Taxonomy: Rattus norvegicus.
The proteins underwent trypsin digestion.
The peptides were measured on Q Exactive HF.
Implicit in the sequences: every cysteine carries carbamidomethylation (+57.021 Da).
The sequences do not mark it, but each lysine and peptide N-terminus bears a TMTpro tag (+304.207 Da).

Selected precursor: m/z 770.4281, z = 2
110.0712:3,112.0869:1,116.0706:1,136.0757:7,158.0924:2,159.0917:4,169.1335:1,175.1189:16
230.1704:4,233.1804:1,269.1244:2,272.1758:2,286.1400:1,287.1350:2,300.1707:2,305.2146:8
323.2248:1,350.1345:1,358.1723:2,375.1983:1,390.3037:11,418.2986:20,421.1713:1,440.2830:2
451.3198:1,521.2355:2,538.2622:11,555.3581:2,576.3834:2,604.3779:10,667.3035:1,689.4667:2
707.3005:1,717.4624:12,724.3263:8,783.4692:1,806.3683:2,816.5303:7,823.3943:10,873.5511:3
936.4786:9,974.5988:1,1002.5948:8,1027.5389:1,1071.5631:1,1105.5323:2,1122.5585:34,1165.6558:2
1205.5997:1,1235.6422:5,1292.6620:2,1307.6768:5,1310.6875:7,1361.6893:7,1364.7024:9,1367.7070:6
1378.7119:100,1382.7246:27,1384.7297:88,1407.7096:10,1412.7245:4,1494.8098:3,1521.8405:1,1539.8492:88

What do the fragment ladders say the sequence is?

Precursor m/z 770.4281 at 2+ works out to 1538.842 Da neutral mass.

y ions in order from the C-terminus, measured from water plus a proton (19.018):
y1 175.1189: +156.1011 = R
y3 375.1983: +200.0794 = perhaps A + E (order unknown)
y4 538.2622: +163.0639 = Y
y5 667.3035: +129.0413 = E
y6 724.3263: +57.0228 = G
y7 823.3943: +99.0680 = V
y8 936.4786: +113.0843 = L/I
y9 1122.5585: +186.0799 = W
Last y -> MH+ (whole peptide): 417.29 = L/I with the terminal +304.21

The b series is read from the N-terminus and starts from a proton (1.007):
b1 418.2986: +417.2913 = L/I with the terminal +304.21
b2 604.3779: +186.0793 = W
b3 717.4624: +113.0845 = L/I
b4 816.5303: +99.0679 = V
b5 873.5511: +57.0208 = G
b6 1002.5948: +129.0437 = E
b7 1165.6558: +163.0610 = Y
From the end of the b ladder to the whole peptide (MH+, less water): 356.18 = a stretch of undetermined residues

Result: LWLVGEY{200.0794}R, incomplete where a mass is shown. L = Leu or Ile.

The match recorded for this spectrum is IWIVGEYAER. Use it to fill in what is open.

200.0794 Da is AE, whose residues add up to 200.080.
Its calculated mass is 1538.842 Da, and the precursor gives 1538.842.

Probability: 99%
Explained peaks: imm. R-NH3 at 112.0869, imm. Y at 136.0757, y1-NH3+ at 158.0924, imm. W at 159.0917, y1+ at 175.1189, internal-VGE at 286.1400, y2-NH3+ at 287.1350, tag ion at 305.2146, internal-GEY at 350.1345, y3-NH3+ at 358.1723, y3+ at 375.1983, a1+ at 390.3037, b1+ at 418.2986, internal-GEYA at 421.1713, y4-NH3+ at 521.2355, y4+ at 538.2622, a2+ at 576.3834, b2+ at 604.3779, y5+ at 667.3035, a3+ at 689.4667, y6-NH3+ at 707.3005, b3+ at 717.4624, y6+ at 724.3263, y7-NH3+ at 806.3683, b4+ at 816.5303, y7+ at 823.3943, b5+ at 873.5511, y8+ at 936.4786, a6+ at 974.5988, b6+ at 1002.5948, y9-NH3+ at 1105.5323, y9+ at 1122.5585, b7+ at 1165.6558, prec+ at 1539.8492